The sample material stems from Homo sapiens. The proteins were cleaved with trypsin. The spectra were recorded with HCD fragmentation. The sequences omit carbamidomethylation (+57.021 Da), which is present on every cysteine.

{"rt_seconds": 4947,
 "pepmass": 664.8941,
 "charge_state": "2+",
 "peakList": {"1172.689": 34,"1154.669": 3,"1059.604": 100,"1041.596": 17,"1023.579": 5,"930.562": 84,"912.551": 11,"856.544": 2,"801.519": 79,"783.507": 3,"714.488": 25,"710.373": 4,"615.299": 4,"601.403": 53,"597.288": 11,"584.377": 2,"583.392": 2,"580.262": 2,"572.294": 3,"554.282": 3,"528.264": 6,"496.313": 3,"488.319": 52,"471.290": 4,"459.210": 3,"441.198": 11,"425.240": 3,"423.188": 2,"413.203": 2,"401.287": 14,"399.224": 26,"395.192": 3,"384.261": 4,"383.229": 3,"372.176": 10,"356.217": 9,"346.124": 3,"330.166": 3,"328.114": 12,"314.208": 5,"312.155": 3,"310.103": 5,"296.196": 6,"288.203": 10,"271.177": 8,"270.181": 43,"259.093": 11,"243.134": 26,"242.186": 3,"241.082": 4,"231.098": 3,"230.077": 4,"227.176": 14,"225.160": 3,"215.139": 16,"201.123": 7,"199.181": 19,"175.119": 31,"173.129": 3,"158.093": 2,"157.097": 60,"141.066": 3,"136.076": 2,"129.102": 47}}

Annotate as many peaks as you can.
y1	175.12
y2	288.20
y3	401.29
y4	488.32
y5	601.40
y6	714.49
y7	801.52
y8	930.56
y9	1059.60
y10	1172.69
b1	157.10
b2	270.18
b3	399.22
b4	528.26
b5	615.30
b10	1154.67
y1-NH3	158.09
y2-NH3	271.18
y3-NH3	384.26
y4-NH3	471.29
y5-H2O	583.39
y5-NH3	584.38
y7-H2O	783.51
y8-H2O	912.55
b5-H2O	597.29
b6-H2O	710.37
b9-H2O	1023.58
a1	129.10
a2	242.19
internal SL-CO	173.13
internal LL-CO	199.18
internal SL	201.12
internal LE-CO	215.14
internal LL	227.18
internal EE-CO	231.10
internal EE-H2O	241.08
internal LE	243.13
internal EE	259.09
internal SLL-H2O	296.20
internal ESL-H2O	312.16
internal SLL	314.21
internal EES-H2O	328.11
internal ESL	330.17
internal EES	346.12
internal LEE	372.18
internal LEES	459.21

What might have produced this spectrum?
1. (+43.01)-LLEESLLSLIR (confidence 0.99)

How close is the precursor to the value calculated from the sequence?
Expected m/z 664.8928; deviation +1.9 ppm.